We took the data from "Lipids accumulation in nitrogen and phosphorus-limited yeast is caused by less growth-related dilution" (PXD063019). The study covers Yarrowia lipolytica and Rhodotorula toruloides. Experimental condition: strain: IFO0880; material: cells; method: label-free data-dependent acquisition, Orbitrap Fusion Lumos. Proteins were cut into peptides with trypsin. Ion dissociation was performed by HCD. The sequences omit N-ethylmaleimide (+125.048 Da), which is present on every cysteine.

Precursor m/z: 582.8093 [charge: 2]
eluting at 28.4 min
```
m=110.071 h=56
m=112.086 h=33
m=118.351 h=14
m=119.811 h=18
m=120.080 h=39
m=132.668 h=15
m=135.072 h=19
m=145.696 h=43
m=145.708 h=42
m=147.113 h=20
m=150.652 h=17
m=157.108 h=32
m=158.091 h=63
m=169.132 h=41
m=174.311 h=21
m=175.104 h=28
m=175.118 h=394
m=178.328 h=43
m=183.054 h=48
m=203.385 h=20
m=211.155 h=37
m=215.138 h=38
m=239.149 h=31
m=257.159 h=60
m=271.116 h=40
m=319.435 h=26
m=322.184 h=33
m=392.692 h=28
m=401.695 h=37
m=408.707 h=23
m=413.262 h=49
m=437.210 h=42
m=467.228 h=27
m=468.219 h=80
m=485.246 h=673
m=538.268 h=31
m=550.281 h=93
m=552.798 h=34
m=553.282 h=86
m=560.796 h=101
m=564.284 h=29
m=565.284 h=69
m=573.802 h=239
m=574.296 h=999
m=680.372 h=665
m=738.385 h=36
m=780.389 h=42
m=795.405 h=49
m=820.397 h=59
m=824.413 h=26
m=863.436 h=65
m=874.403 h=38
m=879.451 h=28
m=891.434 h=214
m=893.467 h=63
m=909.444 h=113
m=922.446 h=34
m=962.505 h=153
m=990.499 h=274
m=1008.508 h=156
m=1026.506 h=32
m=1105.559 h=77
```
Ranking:
  RVNDFSTAVR, probability 99%
Chemical formula: C49H81N17O16; Precursor mass error: -0.6 ppm; Cleavages seen: 7 of 9; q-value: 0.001; Residues the ladder does not order: F5-T7
Peak labels:
- precursor-NH3^2, 574.296
- b4, 485.246
- y6, 680.372
- y1, 175.118
- b9, 990.499
- precursor-H2O^2, 573.802
- b8, 891.434
- y9, 1008.508
- a9, 962.505
- y8, 909.444
- b4-NH3, 468.219
- a8, 863.436
- y1-NH3, 158.091
- y2-NH3, 257.159
- b7, 820.397
- y7, 795.405
- b8-H2O^2, 437.210
- imm(F), 120.080
- b8-NH3, 874.403
- b7-H2O^2, 401.695
- imm(R-NH3), 112.086
- y1-H2O, 157.108
- b2-NH3, 239.149
- b4-H2O, 467.228